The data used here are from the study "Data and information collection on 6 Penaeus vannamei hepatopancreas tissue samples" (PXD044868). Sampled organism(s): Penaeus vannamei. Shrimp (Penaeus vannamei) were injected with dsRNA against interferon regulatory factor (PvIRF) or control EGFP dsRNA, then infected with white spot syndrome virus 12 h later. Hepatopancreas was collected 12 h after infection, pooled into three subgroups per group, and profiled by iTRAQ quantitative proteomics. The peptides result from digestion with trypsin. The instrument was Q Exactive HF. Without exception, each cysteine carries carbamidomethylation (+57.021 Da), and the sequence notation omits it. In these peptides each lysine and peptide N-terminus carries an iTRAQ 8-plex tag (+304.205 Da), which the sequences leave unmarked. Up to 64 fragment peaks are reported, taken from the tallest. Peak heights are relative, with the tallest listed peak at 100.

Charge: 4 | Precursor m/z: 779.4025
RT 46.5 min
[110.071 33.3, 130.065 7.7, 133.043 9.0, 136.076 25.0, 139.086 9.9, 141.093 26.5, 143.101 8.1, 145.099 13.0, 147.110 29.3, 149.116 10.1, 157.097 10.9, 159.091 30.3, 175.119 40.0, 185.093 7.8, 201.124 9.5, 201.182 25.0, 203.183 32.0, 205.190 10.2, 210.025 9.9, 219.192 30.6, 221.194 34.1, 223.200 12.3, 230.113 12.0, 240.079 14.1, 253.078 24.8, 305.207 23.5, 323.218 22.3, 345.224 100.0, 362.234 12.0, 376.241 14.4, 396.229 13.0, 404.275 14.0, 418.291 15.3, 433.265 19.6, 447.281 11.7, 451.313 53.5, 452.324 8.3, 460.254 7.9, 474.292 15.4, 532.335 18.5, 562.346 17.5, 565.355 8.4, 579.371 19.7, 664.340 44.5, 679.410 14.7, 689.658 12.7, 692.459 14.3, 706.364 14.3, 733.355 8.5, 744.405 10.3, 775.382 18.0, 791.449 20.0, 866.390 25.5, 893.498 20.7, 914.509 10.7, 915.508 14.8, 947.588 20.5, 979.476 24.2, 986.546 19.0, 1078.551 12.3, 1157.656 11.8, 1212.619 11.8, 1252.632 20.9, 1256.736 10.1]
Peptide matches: {"AASGDCIVSGWGALTEGGSSPSALQK": 0.90}
Mods: only the fixed ones; Monoisotopic mass: 3113.5913 Da; Precursor mass error: -3.3 ppm; Order not shown by the fragments: S3-D5, S9-S20, P21-A23
Assignments:
[110.071 33.3 <unknown>, 130.065 7.7 <unknown>, 133.043 9.0 <imm(C(cam))>, 136.076 25.0 <unknown>, 139.086 9.9 <unknown>, 141.093 26.5 <unknown>, 143.101 8.1 <unknown>, 145.099 13.0 <unknown>, 147.110 29.3 <unknown>, 149.116 10.1 <unknown>, 157.097 10.9 <unknown>, 159.091 30.3 <imm(W)>, 175.119 40.0 <unknown>, 185.093 7.8 <unknown>, 201.124 9.5 <unknown>, 201.182 25.0 <unknown>, 203.183 32.0 <unknown>, 205.190 10.2 <unknown>, 210.025 9.9 <unknown>, 219.192 30.6 <unknown>, 221.194 34.1 <unknown>, 223.200 12.3 <unknown>, 230.113 12.0 <unknown>, 240.079 14.1 <unknown>, 253.078 24.8 <unknown>, 305.207 23.5 <unknown>, 323.218 22.3 <unknown>, 345.224 100.0 <unknown>, 362.234 12.0 <unknown>, 376.241 14.4 <b1>, 396.229 13.0 <unknown>, 404.275 14.0 <unknown>, 418.291 15.3 <unknown>, 433.265 19.6 <unknown>, 447.281 11.7 <b2>, 451.313 53.5 <y1>, 452.324 8.3 <unknown>, 460.254 7.9 <unknown>, 474.292 15.4 <y6(2+)>, 532.335 18.5 <unknown>, 562.346 17.5 <y2-NH3>, 565.355 8.4 <unknown>, 579.371 19.7 <y2>, 664.340 44.5 <unknown>, 679.410 14.7 <unknown>, 689.658 12.7 <unknown>, 692.459 14.3 <y3>, 706.364 14.3 <b5>, 733.355 8.5 <unknown>, 744.405 10.3 <unknown>, 775.382 18.0 <unknown>, 791.449 20.0 <unknown>, 866.390 25.5 <b6>, 893.498 20.7 <unknown>, 914.509 10.7 <unknown>, 915.508 14.8 <unknown>, 947.588 20.5 <y6>, 979.476 24.2 <b7>, 986.546 19.0 <unknown>, 1078.551 12.3 <b8>, 1157.656 11.8 <unknown>, 1212.619 11.8 <unknown>, 1252.632 20.9 <unknown>, 1256.736 10.1 <unknown>]